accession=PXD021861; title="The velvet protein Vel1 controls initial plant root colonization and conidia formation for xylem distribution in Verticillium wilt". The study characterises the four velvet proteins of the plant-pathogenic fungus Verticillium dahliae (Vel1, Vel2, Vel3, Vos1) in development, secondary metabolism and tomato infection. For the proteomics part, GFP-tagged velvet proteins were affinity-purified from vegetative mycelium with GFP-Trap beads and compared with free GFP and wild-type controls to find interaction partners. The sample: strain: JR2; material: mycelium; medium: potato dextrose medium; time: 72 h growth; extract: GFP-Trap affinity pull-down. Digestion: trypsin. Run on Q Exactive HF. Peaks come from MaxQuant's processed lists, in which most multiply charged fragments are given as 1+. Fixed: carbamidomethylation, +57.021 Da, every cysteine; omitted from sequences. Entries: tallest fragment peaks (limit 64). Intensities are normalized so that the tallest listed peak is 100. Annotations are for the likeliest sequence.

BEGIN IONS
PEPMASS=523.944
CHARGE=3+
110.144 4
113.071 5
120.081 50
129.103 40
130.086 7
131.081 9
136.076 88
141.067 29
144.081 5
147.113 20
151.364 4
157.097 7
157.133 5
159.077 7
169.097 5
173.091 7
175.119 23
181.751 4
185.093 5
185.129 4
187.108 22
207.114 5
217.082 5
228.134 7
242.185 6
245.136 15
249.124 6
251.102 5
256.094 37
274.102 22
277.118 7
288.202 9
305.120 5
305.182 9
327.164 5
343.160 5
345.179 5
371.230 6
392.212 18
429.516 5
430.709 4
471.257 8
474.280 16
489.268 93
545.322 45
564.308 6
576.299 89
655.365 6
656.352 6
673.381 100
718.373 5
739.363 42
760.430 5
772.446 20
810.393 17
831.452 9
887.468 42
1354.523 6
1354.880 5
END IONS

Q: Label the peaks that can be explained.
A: [(489.27, "y5"), (576.30, "y6"), (136.08, "Imm-Y"), (120.08, "Imm-F"), (739.36, "y7"), (129.10, "y1-H2O"), (141.07, "internal-SA-H2O"), (147.11, "y1"), (392.21, "y4"), (810.39, "y8"), (245.14, "y5 2+"), (831.45, "b7"), (305.18, "y3"), (131.08, "internal-SA-CO"), (471.26, "y5-H2O"), (277.12, "internal-FE"), (159.08, "internal-SA"), (157.10, "internal-SP-CO"), (130.09, "y1-NH3"), (371.23, "b3"), (249.12, "internal-FE-CO"), (242.19, "b2"), (760.43, "b6"), (251.10, "internal-YS"), (343.16, "internal-PSSA"), (185.09, "internal-SP")]

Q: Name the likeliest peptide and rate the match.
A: {"LKELFEAYSPSSAK": "confident, 99%"}

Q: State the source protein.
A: RRM domain-containing protein (BJF96_g2511, A0A2J8FCL4), residues 250 to 263.